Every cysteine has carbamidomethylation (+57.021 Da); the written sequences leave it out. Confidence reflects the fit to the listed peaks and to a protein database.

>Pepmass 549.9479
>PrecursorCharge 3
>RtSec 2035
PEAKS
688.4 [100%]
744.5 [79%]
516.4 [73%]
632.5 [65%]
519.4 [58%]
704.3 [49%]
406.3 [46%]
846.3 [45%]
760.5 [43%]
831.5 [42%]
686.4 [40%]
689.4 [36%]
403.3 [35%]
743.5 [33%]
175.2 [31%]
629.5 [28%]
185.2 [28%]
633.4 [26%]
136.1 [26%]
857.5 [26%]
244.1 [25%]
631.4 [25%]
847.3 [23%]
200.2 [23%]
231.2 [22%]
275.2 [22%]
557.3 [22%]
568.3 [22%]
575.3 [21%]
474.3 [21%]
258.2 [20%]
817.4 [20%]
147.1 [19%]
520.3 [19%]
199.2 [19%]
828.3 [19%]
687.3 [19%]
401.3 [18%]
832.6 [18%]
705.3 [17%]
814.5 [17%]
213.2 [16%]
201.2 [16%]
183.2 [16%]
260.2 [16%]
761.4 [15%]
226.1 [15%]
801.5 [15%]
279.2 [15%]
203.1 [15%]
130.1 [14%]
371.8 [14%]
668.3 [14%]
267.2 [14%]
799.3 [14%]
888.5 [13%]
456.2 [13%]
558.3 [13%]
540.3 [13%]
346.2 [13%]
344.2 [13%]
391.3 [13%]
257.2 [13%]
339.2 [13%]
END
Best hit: TEDQTEIAQIIMQK [99%]
Modified residues: none
Explained intensity: 45%
From protein: Shwachman-Bodian-Diamond syndrome protein (Nmar_0430, A9A5C7)
Protein positions: 66-79
Organism: Nitrosopumilus maritimus
Residues whose order the peaks leave open: T1-E2
Peaks accounted for: y5 at 632.5, y4 at 519.4, b6 at 704.3, y3 at 406.3, y6 at 760.5, y7 at 831.5, b6-H2O at 686.4, y6-NH3 at 743.5, y5 isotope at 633.4, b2 at 231.2, y2 at 275.2, b5-H2O at 557.3, b5 at 575.3, b4 at 474.3, y2-NH3 at 258.2, b7 at 817.4, y1 at 147.1, y4 isotope at 520.3, y7 isotope at 832.6, b6 isotope at 705.3, y7-NH3 at 814.5, y4^2+ at 260.2, y6 isotope at 761.4, a2 at 203.1, y1-NH3 at 130.1, b8 at 888.5, b4-H2O at 456.2, b3 at 346.2, y2-H2O at 257.2

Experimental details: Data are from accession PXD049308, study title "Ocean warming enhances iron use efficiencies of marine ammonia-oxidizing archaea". The sample was sourced from Nitrosopumilus maritimus SCM1. The digestion used trypsin. Run on Orbitrap Fusion. Expect fragment mass errors of up to 0.5 m/z.